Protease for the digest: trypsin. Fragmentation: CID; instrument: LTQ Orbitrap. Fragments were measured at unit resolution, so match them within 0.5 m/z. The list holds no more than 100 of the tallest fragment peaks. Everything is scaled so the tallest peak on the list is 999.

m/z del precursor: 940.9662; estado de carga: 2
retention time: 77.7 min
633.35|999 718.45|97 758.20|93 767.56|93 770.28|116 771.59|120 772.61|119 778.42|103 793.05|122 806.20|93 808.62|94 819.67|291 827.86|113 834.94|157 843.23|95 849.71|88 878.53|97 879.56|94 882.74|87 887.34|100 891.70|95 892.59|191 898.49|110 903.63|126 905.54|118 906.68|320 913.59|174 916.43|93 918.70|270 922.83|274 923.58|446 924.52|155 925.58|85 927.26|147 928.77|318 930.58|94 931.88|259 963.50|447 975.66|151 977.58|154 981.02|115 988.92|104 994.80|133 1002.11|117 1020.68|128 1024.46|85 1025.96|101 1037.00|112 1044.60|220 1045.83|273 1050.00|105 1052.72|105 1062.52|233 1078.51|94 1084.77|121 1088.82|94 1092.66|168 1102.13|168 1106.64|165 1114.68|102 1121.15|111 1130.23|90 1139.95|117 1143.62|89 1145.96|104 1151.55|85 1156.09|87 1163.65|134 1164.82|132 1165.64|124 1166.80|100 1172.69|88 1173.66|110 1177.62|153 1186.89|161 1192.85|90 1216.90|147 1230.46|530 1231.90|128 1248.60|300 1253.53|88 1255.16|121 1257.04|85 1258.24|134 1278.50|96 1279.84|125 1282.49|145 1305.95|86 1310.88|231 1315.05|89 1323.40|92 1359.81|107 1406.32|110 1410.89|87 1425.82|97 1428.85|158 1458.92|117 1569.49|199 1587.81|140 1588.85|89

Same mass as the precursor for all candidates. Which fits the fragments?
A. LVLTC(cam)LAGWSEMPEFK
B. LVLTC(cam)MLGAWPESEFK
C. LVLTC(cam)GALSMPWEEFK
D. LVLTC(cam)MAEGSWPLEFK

D, which is LVLTC(cam)MAEGSWPLEFK. For the b and y ions, the match counts are 6 for A, 9 for B, 6 for C and 15 for D.

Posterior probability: 99%
Peak identities: 633.35: y5, 819.67: y6, 906.68: y7, 963.50: y8, 1092.66: y9, 1163.65: y10, 718.45: b6, 975.66: b9, 1062.52: b10, 1248.60: b11, 1458.92: b13, 1587.81: b14, 1044.60: b10-H2O, 1588.85: b14 13C